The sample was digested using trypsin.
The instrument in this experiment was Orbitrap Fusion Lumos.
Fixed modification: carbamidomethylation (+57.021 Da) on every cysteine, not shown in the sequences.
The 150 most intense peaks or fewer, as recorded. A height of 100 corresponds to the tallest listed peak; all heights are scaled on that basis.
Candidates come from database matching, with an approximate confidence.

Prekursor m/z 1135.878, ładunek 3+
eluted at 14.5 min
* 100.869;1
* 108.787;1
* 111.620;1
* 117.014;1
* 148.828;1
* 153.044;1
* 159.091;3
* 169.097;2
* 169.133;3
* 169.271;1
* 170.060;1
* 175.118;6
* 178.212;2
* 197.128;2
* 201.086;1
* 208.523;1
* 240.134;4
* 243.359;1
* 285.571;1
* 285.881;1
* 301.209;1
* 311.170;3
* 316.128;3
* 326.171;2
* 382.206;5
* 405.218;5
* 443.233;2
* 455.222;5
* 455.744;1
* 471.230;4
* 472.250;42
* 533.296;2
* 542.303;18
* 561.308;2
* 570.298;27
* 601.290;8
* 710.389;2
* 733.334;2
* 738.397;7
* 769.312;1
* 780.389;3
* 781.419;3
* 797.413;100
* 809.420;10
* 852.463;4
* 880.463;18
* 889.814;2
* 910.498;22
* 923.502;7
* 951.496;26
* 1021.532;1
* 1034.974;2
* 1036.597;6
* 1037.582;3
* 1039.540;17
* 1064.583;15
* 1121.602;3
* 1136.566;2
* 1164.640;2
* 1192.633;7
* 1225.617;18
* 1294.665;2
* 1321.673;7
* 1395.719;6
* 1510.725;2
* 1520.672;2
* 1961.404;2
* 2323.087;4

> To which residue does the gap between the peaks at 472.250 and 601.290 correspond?
Here the gap is 129.040, a match for glutamate (E) with its residue mass of 129.043.

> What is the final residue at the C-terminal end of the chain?
Arginine (R).

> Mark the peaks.
797.41 [y7], 472.25 [y4], 570.30 [b6], 951.50 [b11], 910.50 [y8], 880.46 [b10], 542.30 [a6], 1225.62 [y10], 1039.54 [y9], 1064.58 [b12], 809.42 [b9], 601.29 [y5], 923.50 [a11], 1321.67 [b15], 1192.63 [b14], 175.12 [y1], 1395.72 [y12], 405.22 [b9²⁺], 455.22 [y4-NH3], 382.21 [int(PAAAA)], 852.46 [a10], 471.23 [b5], 240.13 [int(PAA)], 1121.60 [b13], 316.13 [int(WE)], 159.09 [immonium W], 169.13 [int(VP-CO)], 311.17 [int(PAAA)], 780.39 [y7-NH3], 1164.64 [a14], 169.10 [int(PA)], 561.31 [b13²⁺], 197.13 [int(VP)], 326.17 [int(PVE)], 443.23 [a5], 1021.53 [y9-H2O], 201.09 [int(AE)]

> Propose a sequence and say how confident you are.
REGGAVPAAAALGAEADDDSADGLWELPVEPAER (prob. 0.99)

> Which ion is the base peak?
The peak at m/z 797.413 belongs to y7, i.e. the last 7 residues (PVEPAER), charge 1+.

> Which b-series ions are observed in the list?
b5, b6, b9, b10, b11, b12, b13, b14 and b15.